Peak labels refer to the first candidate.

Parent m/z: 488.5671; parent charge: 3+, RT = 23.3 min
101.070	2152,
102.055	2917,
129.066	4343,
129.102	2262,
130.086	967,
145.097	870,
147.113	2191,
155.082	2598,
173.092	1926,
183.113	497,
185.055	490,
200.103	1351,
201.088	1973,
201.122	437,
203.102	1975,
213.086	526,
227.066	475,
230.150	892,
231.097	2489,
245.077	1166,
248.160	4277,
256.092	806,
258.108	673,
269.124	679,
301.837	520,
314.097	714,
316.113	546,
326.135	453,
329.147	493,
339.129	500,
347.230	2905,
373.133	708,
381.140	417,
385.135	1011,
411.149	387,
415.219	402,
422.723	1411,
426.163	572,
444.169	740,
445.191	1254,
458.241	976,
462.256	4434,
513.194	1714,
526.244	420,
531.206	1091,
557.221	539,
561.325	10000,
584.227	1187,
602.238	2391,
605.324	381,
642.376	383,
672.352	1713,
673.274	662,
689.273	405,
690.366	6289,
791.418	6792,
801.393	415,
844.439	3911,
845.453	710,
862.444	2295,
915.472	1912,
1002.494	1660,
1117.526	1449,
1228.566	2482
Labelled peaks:
147.113: y1 +K
248.160: y2 +T
347.230: y3 +V
462.256: y4 +D
561.325: y5 +V
690.366: y6 +E
791.418: y7 +T
862.444: y8 +A
129.066: b2 +AG
200.103: b3 +A
329.147: b4 +E
444.169: b5 +D
531.206: b6 +S
602.238: b7 +A
673.274: b8 +A
129.102: y1-H2O
130.086: y1-NH3
230.150: y2-H2O
672.352: y6-H2O
844.439: y8-H2O
422.723: y8-H2O^2+
915.472: y9-H2O
458.241: y9-H2O^2+
1002.494: y10-H2O
1117.526: y11-H2O
426.163: b5-H2O
513.194: b6-H2O
584.227: b7-H2O
101.070: a2
145.097: int. AT-CO
155.082: int. AT-H2O
173.092: int. AT
183.113: int. VT-H2O
201.088: int. AE
201.122: int. VT
203.102: int. TE-CO
213.086: int. TE-H2O
227.066: int. ED-H2O
231.097: int. TE
245.077: int. ED
258.108: int. GAE
316.113: int. AED
373.133: int. GAED
415.219: int. VDVT
445.191: int. TEVD
102.055: immonium E
Top candidate: AGAEDSAATEVDVTK (firm, 99%)
Elemental formula: C59H98N16O27; Bonds covered: 13 of 14; Source protein: Large ribosomal subunit protein uL3 (SMACR_04198, A0A8S8ZHN6); Location: 289-303; Precursor neutral mass: 1462.679 Da

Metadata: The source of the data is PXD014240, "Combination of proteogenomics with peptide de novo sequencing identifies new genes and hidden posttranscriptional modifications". The sample comes from Sordaria macrospora. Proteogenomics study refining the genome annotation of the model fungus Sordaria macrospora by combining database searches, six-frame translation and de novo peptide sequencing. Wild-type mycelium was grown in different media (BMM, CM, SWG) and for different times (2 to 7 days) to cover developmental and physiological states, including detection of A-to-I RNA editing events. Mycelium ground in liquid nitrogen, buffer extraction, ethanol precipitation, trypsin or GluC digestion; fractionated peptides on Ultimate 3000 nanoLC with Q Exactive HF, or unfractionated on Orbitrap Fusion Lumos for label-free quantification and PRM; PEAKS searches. Recorded for this sample: strain: R19027 (wild type); genotype: wild type; genome: PRJNA391581; material: mycelium; time: 7 days; medium: BMM liquid medium; method: trypsin digestion, pH 8. Digested with trypsin.